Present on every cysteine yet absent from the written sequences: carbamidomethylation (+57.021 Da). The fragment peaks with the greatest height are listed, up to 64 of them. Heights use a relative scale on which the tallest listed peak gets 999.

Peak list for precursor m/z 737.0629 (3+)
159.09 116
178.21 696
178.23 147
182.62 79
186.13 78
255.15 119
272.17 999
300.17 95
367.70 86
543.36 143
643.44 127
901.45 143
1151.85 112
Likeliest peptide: WLAQLVK(gg)NLQEGQVTDPR [60%]
Annotation:
- 159.09: Imm-W
- 255.15: y2-NH3
- 272.17: y2
- 300.17: b2
- 901.45: y8

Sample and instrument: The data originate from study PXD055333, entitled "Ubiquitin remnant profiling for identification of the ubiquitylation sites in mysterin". The material is from Homo sapiens. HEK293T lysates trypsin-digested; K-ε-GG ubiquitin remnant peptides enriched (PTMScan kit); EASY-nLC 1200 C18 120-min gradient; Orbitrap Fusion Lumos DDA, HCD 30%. Sample conditions: strain: HEK293T; material: cells; extract: K-ε-GG ubiquitin remnant peptide enrichment. Protease used: trypsin. The fragmentation method was HCD, and the measurements were made on Orbitrap Fusion Lumos.